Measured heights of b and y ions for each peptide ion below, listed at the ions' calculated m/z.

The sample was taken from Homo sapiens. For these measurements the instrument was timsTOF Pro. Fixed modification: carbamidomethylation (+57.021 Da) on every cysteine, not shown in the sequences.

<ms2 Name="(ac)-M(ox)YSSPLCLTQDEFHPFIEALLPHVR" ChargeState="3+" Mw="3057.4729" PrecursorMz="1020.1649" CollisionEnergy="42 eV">
<peaks>
  <peak mz="353.117" intensity="93" annotation="b2"/>
  <peak mz="440.149" intensity="89" annotation="b3"/>
  <peak mz="508.299" intensity="81" annotation="y4"/>
  <peak mz="527.181" intensity="37" annotation="b4"/>
  <peak mz="788.443" intensity="97" annotation="y13++"/>
  <peak mz="805.504" intensity="52" annotation="y7"/>
  <peak mz="910.478" intensity="100" annotation="y15++"/>
  <peak mz="974.507" intensity="95" annotation="y16++"/>
  <peak mz="1025.031" intensity="79" annotation="y17++"/>
  <peak mz="1081.573" intensity="63" annotation="y18++"/>
  <peak mz="1161.589" intensity="83" annotation="y19++"/>
  <peak mz="1266.657" intensity="68" annotation="y21++"/>
  <peak mz="1310.173" intensity="70" annotation="y22++"/>
</peaks>
</ms2>

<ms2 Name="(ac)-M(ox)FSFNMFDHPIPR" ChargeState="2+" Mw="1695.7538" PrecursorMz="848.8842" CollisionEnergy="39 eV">
<peaks>
  <peak mz="272.172" intensity="46" annotation="y2"/>
  <peak mz="337.122" intensity="50" annotation="b2"/>
  <peak mz="385.256" intensity="85" annotation="y3"/>
  <peak mz="424.154" intensity="27" annotation="b3"/>
  <peak mz="482.309" intensity="100" annotation="y4"/>
  <peak mz="571.222" intensity="5" annotation="b4"/>
  <peak mz="619.367" intensity="59" annotation="y5"/>
  <peak mz="685.265" intensity="33" annotation="b5"/>
  <peak mz="734.394" intensity="52" annotation="y6"/>
  <peak mz="816.305" intensity="37" annotation="b6"/>
  <peak mz="881.463" intensity="22" annotation="y7"/>
  <peak mz="963.374" intensity="18" annotation="b7"/>
  <peak mz="1012.503" intensity="8" annotation="y8"/>
  <peak mz="1126.546" intensity="27" annotation="y9"/>
  <peak mz="1273.615" intensity="43" annotation="y10"/>
  <peak mz="1312.513" intensity="21" annotation="b10"/>
  <peak mz="1360.647" intensity="11" annotation="y11"/>
</peaks>
</ms2>

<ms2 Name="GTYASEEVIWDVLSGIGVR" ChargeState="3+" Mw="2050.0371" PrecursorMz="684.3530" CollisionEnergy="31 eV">
<peaks>
  <peak mz="322.140" intensity="11" annotation="b3"/>
  <peak mz="331.209" intensity="11" annotation="y3"/>
  <peak mz="393.177" intensity="23" annotation="b4"/>
  <peak mz="444.293" intensity="19" annotation="y4"/>
  <peak mz="501.314" intensity="17" annotation="y5"/>
  <peak mz="551.306" intensity="33" annotation="y10++"/>
  <peak mz="588.346" intensity="100" annotation="y6"/>
  <peak mz="607.848" intensity="13" annotation="y11++"/>
  <peak mz="609.251" intensity="14" annotation="b6"/>
  <peak mz="701.430" intensity="15" annotation="y7"/>
  <peak mz="738.294" intensity="11" annotation="b7"/>
  <peak mz="800.499" intensity="27" annotation="y8"/>
  <peak mz="837.362" intensity="15" annotation="b8"/>
  <peak mz="915.526" intensity="25" annotation="y9"/>
  <peak mz="950.447" intensity="7" annotation="b9"/>
  <peak mz="1101.605" intensity="17" annotation="y10"/>
  <peak mz="1136.526" intensity="14" annotation="b10"/>
  <peak mz="1214.689" intensity="8" annotation="y11"/>
  <peak mz="1251.553" intensity="14" annotation="b11"/>
</peaks>
</ms2>

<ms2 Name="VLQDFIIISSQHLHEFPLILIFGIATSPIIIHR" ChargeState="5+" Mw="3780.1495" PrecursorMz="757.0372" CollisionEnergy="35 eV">
<peaks>
  <peak mz="341.218" intensity="64" annotation="b3"/>
  <peak mz="468.785" intensity="75" annotation="y8++"/>
  <peak mz="504.303" intensity="60" annotation="y9++"/>
  <peak mz="538.346" intensity="39" annotation="y4"/>
  <peak mz="560.846" intensity="61" annotation="y10++"/>
  <peak mz="589.356" intensity="48" annotation="y11++"/>
  <peak mz="603.314" intensity="43" annotation="b5"/>
  <peak mz="651.430" intensity="68" annotation="y5"/>
  <peak mz="662.890" intensity="100" annotation="y12++"/>
  <peak mz="716.398" intensity="38" annotation="b6"/>
  <peak mz="748.483" intensity="87" annotation="y6"/>
  <peak mz="775.974" intensity="64" annotation="y14++"/>
  <peak mz="835.515" intensity="53" annotation="y7"/>
  <peak mz="936.562" intensity="47" annotation="y8"/>
  <peak mz="937.585" intensity="70" annotation="y17++"/>
  <peak mz="942.566" intensity="55" annotation="b8"/>
  <peak mz="1007.600" intensity="35" annotation="y9"/>
  <peak mz="1059.573" intensity="94" annotation="b18++"/>
  <peak mz="1116.630" intensity="18" annotation="b10"/>
  <peak mz="1177.705" intensity="36" annotation="y11"/>
  <peak mz="1324.774" intensity="42" annotation="y12"/>
</peaks>
</ms2>

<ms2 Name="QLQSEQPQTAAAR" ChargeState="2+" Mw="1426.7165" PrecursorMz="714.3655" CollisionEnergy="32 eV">
<peaks>
  <peak mz="246.156" intensity="29" annotation="y2"/>
  <peak mz="370.208" intensity="28" annotation="b3"/>
  <peak mz="388.230" intensity="29" annotation="y4"/>
  <peak mz="489.278" intensity="63" annotation="y5"/>
  <peak mz="586.283" intensity="49" annotation="b5"/>
  <peak mz="617.337" intensity="15" annotation="y6"/>
  <peak mz="714.342" intensity="49" annotation="b6"/>
  <peak mz="714.389" intensity="100" annotation="y7"/>
  <peak mz="842.448" intensity="34" annotation="y8"/>
  <peak mz="971.490" intensity="32" annotation="y9"/>
  <peak mz="1058.522" intensity="43" annotation="y10"/>
  <peak mz="1182.575" intensity="30" annotation="b11"/>
  <peak mz="1186.581" intensity="47" annotation="y11"/>
</peaks>
</ms2>

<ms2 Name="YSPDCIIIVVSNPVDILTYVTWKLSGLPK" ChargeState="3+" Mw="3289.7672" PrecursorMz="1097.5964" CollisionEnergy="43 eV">
<peaks>
  <peak mz="251.103" intensity="38" annotation="b2"/>
  <peak mz="414.271" intensity="38" annotation="y4"/>
  <peak mz="463.182" intensity="45" annotation="b4"/>
  <peak mz="515.308" intensity="42" annotation="y9++"/>
  <peak mz="564.842" intensity="17" annotation="y10++"/>
  <peak mz="614.387" intensity="30" annotation="y6"/>
  <peak mz="623.213" intensity="67" annotation="b5"/>
  <peak mz="736.297" intensity="100" annotation="b6"/>
  <peak mz="742.482" intensity="30" annotation="y7"/>
  <peak mz="849.381" intensity="14" annotation="b7"/>
  <peak mz="928.561" intensity="26" annotation="y8"/>
  <peak mz="962.465" intensity="24" annotation="b8"/>
  <peak mz="965.556" intensity="41" annotation="y17++"/>
  <peak mz="1022.578" intensity="32" annotation="y18++"/>
  <peak mz="1061.534" intensity="5" annotation="b9"/>
  <peak mz="1066.094" intensity="42" annotation="y19++"/>
  <peak mz="1115.628" intensity="86" annotation="y20++"/>
  <peak mz="1128.678" intensity="39" annotation="y10"/>
  <peak mz="1160.602" intensity="39" annotation="b10"/>
  <peak mz="1165.162" intensity="20" annotation="y21++"/>
  <peak mz="1221.704" intensity="19" annotation="y22++"/>
  <peak mz="1247.634" intensity="12" annotation="b11"/>
  <peak mz="1278.246" intensity="51" annotation="y23++"/>
  <peak mz="1291.741" intensity="27" annotation="y11"/>
</peaks>
</ms2>

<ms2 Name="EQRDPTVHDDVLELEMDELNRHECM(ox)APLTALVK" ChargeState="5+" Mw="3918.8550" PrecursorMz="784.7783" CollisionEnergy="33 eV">
<peaks>
  <peak mz="246.181" intensity="49" annotation="y2"/>
  <peak mz="364.172" intensity="53" annotation="b6++"/>
  <peak mz="482.236" intensity="65" annotation="b8++"/>
  <peak mz="529.237" intensity="62" annotation="b4"/>
  <peak mz="531.350" intensity="32" annotation="y5"/>
  <peak mz="597.263" intensity="27" annotation="b10++"/>
  <peak mz="624.820" intensity="44" annotation="y11++"/>
  <peak mz="626.289" intensity="44" annotation="b5"/>
  <peak mz="644.434" intensity="27" annotation="y6"/>
  <peak mz="646.797" intensity="56" annotation="b11++"/>
  <peak mz="703.339" intensity="100" annotation="b12++"/>
  <peak mz="727.337" intensity="26" annotation="b6"/>
  <peak mz="741.487" intensity="50" annotation="y7"/>
  <peak mz="767.860" intensity="75" annotation="b13++"/>
  <peak mz="812.524" intensity="12" annotation="y8"/>
  <peak mz="824.402" intensity="48" annotation="b14++"/>
  <peak mz="826.405" intensity="74" annotation="b7"/>
  <peak mz="828.421" intensity="48" annotation="y14++"/>
  <peak mz="884.964" intensity="45" annotation="y15++"/>
  <peak mz="888.924" intensity="36" annotation="b15++"/>
  <peak mz="949.485" intensity="62" annotation="y16++"/>
  <peak mz="1006.998" intensity="21" annotation="y17++"/>
  <peak mz="1137.040" intensity="34" annotation="y19++"/>
</peaks>
</ms2>

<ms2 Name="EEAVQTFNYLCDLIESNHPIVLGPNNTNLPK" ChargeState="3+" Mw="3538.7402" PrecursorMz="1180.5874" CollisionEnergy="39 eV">
<peaks>
  <peak mz="244.166" intensity="54" annotation="y2"/>
  <peak mz="259.092" intensity="56" annotation="b2"/>
  <peak mz="330.130" intensity="56" annotation="b3"/>
  <peak mz="557.257" intensity="39" annotation="b5"/>
  <peak mz="658.304" intensity="45" annotation="b6"/>
  <peak mz="805.373" intensity="49" annotation="b7"/>
  <peak mz="857.965" intensity="100" annotation="y16++"/>
  <peak mz="979.029" intensity="75" annotation="y18++"/>
</peaks>
</ms2>

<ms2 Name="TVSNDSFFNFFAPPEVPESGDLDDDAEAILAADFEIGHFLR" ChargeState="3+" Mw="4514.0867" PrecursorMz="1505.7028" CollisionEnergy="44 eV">
<peaks>
  <peak mz="402.198" intensity="77" annotation="b4"/>
  <peak mz="435.271" intensity="45" annotation="y3"/>
  <peak mz="604.257" intensity="37" annotation="b6"/>
  <peak mz="629.352" intensity="58" annotation="y5"/>
  <peak mz="694.870" intensity="42" annotation="y12++"/>
  <peak mz="742.436" intensity="34" annotation="y6"/>
  <peak mz="751.326" intensity="62" annotation="b7"/>
  <peak mz="751.412" intensity="62" annotation="y13++"/>
  <peak mz="786.930" intensity="52" annotation="y14++"/>
  <peak mz="886.970" intensity="55" annotation="y16++"/>
  <peak mz="898.394" intensity="73" annotation="b8"/>
  <peak mz="944.484" intensity="6" annotation="y17++"/>
  <peak mz="1001.997" intensity="55" annotation="y18++"/>
  <peak mz="1012.437" intensity="54" annotation="b9"/>
  <peak mz="1018.547" intensity="34" annotation="y8"/>
  <peak mz="1059.510" intensity="60" annotation="y19++"/>
  <peak mz="1133.574" intensity="17" annotation="y9"/>
  <peak mz="1159.505" intensity="30" annotation="b10"/>
  <peak mz="1202.077" intensity="69" annotation="y22++"/>
  <peak mz="1245.593" intensity="100" annotation="y23++"/>
  <peak mz="1275.648" intensity="23" annotation="y11"/>
  <peak mz="1306.574" intensity="48" annotation="b11"/>
  <peak mz="1358.641" intensity="63" annotation="y25++"/>
  <peak mz="1377.611" intensity="69" annotation="b12"/>
  <peak mz="1408.175" intensity="49" annotation="y26++"/>
  <peak mz="1569.749" intensity="39" annotation="y29++"/>
  <peak mz="1571.717" intensity="28" annotation="b14"/>
  <peak mz="1678.802" intensity="28" annotation="y31++"/>
  <peak mz="1700.759" intensity="20" annotation="b15"/>
</peaks>
</ms2>

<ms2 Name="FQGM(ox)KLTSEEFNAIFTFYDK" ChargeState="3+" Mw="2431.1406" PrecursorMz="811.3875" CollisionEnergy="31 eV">
<peaks>
  <peak mz="411.713" intensity="94" annotation="b7++"/>
  <peak mz="572.271" intensity="26" annotation="y4"/>
  <peak mz="584.271" intensity="53" annotation="b10++"/>
  <peak mz="673.319" intensity="60" annotation="y5"/>
  <peak mz="714.827" intensity="5" annotation="b12++"/>
  <peak mz="721.370" intensity="42" annotation="b6"/>
  <peak mz="750.345" intensity="94" annotation="b13++"/>
  <peak mz="820.388" intensity="49" annotation="y6"/>
  <peak mz="822.418" intensity="100" annotation="b7"/>
  <peak mz="880.422" intensity="43" annotation="b15++"/>
  <peak mz="933.472" intensity="26" annotation="y7"/>
  <peak mz="1004.509" intensity="6" annotation="y8"/>
  <peak mz="1118.552" intensity="17" annotation="y9"/>
</peaks>
</ms2>

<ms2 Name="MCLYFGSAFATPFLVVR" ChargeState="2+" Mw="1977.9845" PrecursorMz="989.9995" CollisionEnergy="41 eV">
<peaks>
  <peak mz="373.256" intensity="54" annotation="y3"/>
  <peak mz="405.162" intensity="74" annotation="b3"/>
  <peak mz="568.226" intensity="50" annotation="b4"/>
  <peak mz="715.294" intensity="48" annotation="b5"/>
  <peak mz="730.461" intensity="49" annotation="y6"/>
  <peak mz="772.316" intensity="42" annotation="b6"/>
  <peak mz="831.509" intensity="100" annotation="y7"/>
  <peak mz="859.348" intensity="37" annotation="b7"/>
  <peak mz="902.546" intensity="38" annotation="y8"/>
  <peak mz="930.385" intensity="25" annotation="b8"/>
  <peak mz="1049.614" intensity="28" annotation="y9"/>
  <peak mz="1077.453" intensity="39" annotation="b9"/>
  <peak mz="1120.651" intensity="31" annotation="y10"/>
  <peak mz="1207.683" intensity="34" annotation="y11"/>
  <peak mz="1249.538" intensity="27" annotation="b11"/>
  <peak mz="1687.921" intensity="30" annotation="y15"/>
</peaks>
</ms2>

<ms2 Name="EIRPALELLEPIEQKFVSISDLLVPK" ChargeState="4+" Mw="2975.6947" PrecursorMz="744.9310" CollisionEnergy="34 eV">
<peaks>
  <peak mz="244.166" intensity="50" annotation="y2"/>
  <peak mz="343.234" intensity="32" annotation="y3"/>
  <peak mz="399.235" intensity="51" annotation="b3"/>
  <peak mz="405.229" intensity="38" annotation="b7++"/>
  <peak mz="456.318" intensity="58" annotation="y4"/>
  <peak mz="461.771" intensity="51" annotation="b8++"/>
  <peak mz="486.292" intensity="53" annotation="y9++"/>
  <peak mz="518.313" intensity="62" annotation="b9++"/>
  <peak mz="567.325" intensity="6" annotation="b5"/>
  <peak mz="569.402" intensity="28" annotation="y5"/>
  <peak mz="582.835" intensity="49" annotation="b10++"/>
  <peak mz="631.361" intensity="56" annotation="b11++"/>
  <peak mz="673.408" intensity="19" annotation="y12++"/>
  <peak mz="680.409" intensity="31" annotation="b6"/>
  <peak mz="684.429" intensity="39" annotation="y6"/>
  <peak mz="771.461" intensity="57" annotation="y7"/>
  <peak mz="809.452" intensity="100" annotation="b7"/>
  <peak mz="858.501" intensity="41" annotation="y15++"/>
  <peak mz="884.545" intensity="12" annotation="y8"/>
  <peak mz="907.027" intensity="48" annotation="y16++"/>
  <peak mz="922.536" intensity="32" annotation="b8"/>
  <peak mz="954.035" intensity="31" annotation="b16++"/>
  <peak mz="971.548" intensity="44" annotation="y17++"/>
  <peak mz="971.577" intensity="31" annotation="y9"/>
  <peak mz="1028.090" intensity="51" annotation="y18++"/>
  <peak mz="1035.620" intensity="17" annotation="b9"/>
  <peak mz="1070.646" intensity="30" annotation="y10"/>
  <peak mz="1084.632" intensity="56" annotation="y19++"/>
  <peak mz="1164.662" intensity="16" annotation="b10"/>
  <peak mz="1217.714" intensity="11" annotation="y11"/>
  <peak mz="1261.715" intensity="67" annotation="b11"/>
  <peak mz="1345.809" intensity="27" annotation="y12"/>
</peaks>
</ms2>

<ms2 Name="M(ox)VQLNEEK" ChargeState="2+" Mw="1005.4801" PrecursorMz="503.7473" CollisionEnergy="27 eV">
<peaks>
  <peak mz="405.198" intensity="92" annotation="y3"/>
  <peak mz="519.241" intensity="63" annotation="y4"/>
  <peak mz="632.325" intensity="62" annotation="y5"/>
  <peak mz="731.339" intensity="100" annotation="b6"/>
  <peak mz="760.384" intensity="35" annotation="y6"/>
  <peak mz="859.452" intensity="56" annotation="y7"/>
  <peak mz="860.382" intensity="47" annotation="b7"/>
</peaks>
</ms2>

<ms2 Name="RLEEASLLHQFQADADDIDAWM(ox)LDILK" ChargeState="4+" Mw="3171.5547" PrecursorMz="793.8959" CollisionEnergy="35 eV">
<peaks>
  <peak mz="467.757" intensity="100" annotation="y7++"/>
  <peak mz="488.308" intensity="47" annotation="y4"/>
  <peak mz="503.276" intensity="45" annotation="y8++"/>
  <peak mz="560.789" intensity="57" annotation="y9++"/>
  <peak mz="599.315" intensity="43" annotation="b5"/>
  <peak mz="601.392" intensity="40" annotation="y5"/>
  <peak mz="662.854" intensity="44" annotation="b11++"/>
  <peak mz="726.883" intensity="69" annotation="b12++"/>
  <peak mz="748.427" intensity="74" annotation="y6"/>
  <peak mz="762.402" intensity="74" annotation="b13++"/>
  <peak mz="799.431" intensity="31" annotation="b7"/>
  <peak mz="819.915" intensity="74" annotation="b14++"/>
  <peak mz="855.434" intensity="46" annotation="b15++"/>
  <peak mz="912.515" intensity="55" annotation="b8"/>
  <peak mz="912.947" intensity="34" annotation="b16++"/>
  <peak mz="934.507" intensity="35" annotation="y7"/>
  <peak mz="970.461" intensity="61" annotation="b17++"/>
  <peak mz="1005.544" intensity="44" annotation="y8"/>
  <peak mz="1027.003" intensity="28" annotation="b18++"/>
  <peak mz="1084.516" intensity="25" annotation="b19++"/>
  <peak mz="1120.035" intensity="46" annotation="b20++"/>
  <peak mz="1120.571" intensity="27" annotation="y9"/>
</peaks>
</ms2>